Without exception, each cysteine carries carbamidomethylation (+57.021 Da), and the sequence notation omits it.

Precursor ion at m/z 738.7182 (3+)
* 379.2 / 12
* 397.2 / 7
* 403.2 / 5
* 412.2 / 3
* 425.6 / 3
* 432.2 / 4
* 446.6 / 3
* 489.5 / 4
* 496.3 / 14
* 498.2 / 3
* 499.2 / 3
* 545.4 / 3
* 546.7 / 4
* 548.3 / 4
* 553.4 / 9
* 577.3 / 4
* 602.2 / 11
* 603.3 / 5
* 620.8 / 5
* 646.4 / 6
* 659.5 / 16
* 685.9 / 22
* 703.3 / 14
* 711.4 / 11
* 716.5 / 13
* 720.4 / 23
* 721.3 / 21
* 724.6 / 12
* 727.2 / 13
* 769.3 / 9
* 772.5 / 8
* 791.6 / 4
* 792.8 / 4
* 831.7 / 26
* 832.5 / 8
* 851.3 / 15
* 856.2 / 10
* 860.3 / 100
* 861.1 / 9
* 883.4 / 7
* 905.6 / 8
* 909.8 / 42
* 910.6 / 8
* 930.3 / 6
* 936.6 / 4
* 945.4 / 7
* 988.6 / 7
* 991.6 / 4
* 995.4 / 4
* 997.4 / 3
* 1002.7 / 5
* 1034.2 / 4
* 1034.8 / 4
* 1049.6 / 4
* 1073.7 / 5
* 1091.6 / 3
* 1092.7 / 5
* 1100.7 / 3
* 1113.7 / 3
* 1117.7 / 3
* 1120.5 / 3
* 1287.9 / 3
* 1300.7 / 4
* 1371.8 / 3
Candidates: {"[Formyl]-IPSAVGYQPTLATDLGGLQER": "likely", "IPS[Formyl]AVGYQPTLATDLGGLQER": "unlikely"}
Measured neutral mass: 2213.133 Da
What each peak is, assuming the first: {"y3": 432.2, "y4": 545.4, "y5": 602.2, "y6": 659.5, "y7": 772.5, "y13++": 685.9, "y15++": 831.7, "y16++": 860.3, "y17++": 909.8, "b4": 397.2, "b5": 496.3, "b6": 553.4, "b7": 716.5, "y16-H2O++": 851.3, "b4-H2O": 379.2, "y5 iso1": 603.3}

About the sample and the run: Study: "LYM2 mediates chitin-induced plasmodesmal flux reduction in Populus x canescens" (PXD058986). This one is from Populus tremula x Populus alba. Sample conditions: strain: INRA 717-1B4; material: leaf; extract: chitin bead affinity pull-down, SDS-PAGE gel slice in-gel tryptic digest. Digested with trypsin. Instrument = LTQ Orbitrap Velos. The fragment scans are low resolution (about ±0.5 m/z).